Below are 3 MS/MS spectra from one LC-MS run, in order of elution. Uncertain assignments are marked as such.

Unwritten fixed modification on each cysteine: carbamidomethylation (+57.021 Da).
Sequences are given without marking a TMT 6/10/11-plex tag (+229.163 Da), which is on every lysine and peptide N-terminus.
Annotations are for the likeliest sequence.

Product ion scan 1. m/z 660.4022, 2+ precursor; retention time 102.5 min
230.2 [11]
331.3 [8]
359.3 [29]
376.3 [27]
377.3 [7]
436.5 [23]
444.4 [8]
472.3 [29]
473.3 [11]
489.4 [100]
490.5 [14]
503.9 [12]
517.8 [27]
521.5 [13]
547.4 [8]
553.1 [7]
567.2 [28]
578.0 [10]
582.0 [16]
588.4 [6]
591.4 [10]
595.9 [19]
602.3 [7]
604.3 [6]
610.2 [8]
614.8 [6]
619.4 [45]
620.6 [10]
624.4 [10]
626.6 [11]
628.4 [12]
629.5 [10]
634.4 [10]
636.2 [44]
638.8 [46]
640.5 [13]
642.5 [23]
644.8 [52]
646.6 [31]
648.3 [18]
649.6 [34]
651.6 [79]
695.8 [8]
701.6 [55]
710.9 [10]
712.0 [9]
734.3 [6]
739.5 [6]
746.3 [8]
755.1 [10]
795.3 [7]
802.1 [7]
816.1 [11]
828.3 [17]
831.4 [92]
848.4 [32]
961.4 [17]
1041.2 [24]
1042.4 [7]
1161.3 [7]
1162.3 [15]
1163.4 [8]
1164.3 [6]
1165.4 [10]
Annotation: a1 at 331.3, b1 at 359.3, y1 at 376.3, y1 isotope at 377.3, a2 at 444.4, b2 at 472.3, b2 isotope at 473.3, y2 at 489.4, y2 isotope at 490.5, a3 at 591.4, y3 at 604.3, b3 at 619.4, b3 isotope at 620.6, precursor-H2O(2+) at 651.6, y4 at 701.6, b5 at 831.4, y5 at 848.4
Best candidate: EIFPDIK (fairly confident, 90%)

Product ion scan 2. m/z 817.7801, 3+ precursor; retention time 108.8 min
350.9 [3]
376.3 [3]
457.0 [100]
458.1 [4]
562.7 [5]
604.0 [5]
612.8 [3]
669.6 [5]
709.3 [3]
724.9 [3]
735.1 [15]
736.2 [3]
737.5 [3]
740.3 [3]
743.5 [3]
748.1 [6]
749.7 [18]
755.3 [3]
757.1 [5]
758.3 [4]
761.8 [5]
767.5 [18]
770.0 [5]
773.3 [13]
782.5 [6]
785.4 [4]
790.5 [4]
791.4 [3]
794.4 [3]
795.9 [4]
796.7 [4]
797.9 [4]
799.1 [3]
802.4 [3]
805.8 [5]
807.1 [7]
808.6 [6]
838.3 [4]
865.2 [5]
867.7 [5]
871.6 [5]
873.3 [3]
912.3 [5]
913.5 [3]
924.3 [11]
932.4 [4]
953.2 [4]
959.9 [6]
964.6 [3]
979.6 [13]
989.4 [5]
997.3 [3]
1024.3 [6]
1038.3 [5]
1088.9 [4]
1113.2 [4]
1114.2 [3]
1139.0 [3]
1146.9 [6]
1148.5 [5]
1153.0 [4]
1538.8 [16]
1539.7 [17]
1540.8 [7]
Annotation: no ion series assigned
Best candidate: not identified

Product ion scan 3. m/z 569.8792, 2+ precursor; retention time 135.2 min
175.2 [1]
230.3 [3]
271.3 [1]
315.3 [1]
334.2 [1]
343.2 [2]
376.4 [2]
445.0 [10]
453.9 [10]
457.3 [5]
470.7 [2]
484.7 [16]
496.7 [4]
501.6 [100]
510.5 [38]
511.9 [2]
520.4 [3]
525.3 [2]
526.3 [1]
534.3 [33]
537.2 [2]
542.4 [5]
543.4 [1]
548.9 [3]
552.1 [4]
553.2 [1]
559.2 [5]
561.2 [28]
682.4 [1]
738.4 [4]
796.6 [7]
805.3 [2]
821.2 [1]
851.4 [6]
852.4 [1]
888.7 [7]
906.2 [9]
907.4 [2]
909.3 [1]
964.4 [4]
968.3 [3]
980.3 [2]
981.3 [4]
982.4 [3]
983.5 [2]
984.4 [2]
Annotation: b1 at 343.2, b2 at 457.3, a3 at 542.4, b5 at 738.4, b6 at 851.4, b6 isotope at 852.4, b7 at 964.4
Best candidate: LNIPAILR (leaning, 70%); or other (doubtful, 30%)

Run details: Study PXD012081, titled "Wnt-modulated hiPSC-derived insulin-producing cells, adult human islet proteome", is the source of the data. Sampled organism(s): Homo sapiens. Conditions of this sample: run type: fraction series; material: hiPSC-derived pancreatic endocrine cells and adult pancreatic islets (mixed in TMT pool); extract: basic pH reversed-phase peptide fraction. Digestion of the proteins employed trypsin. Instrument and fragmentation method: Orbitrap Fusion, CID. Fragments were measured at unit resolution, so match them within 0.5 m/z.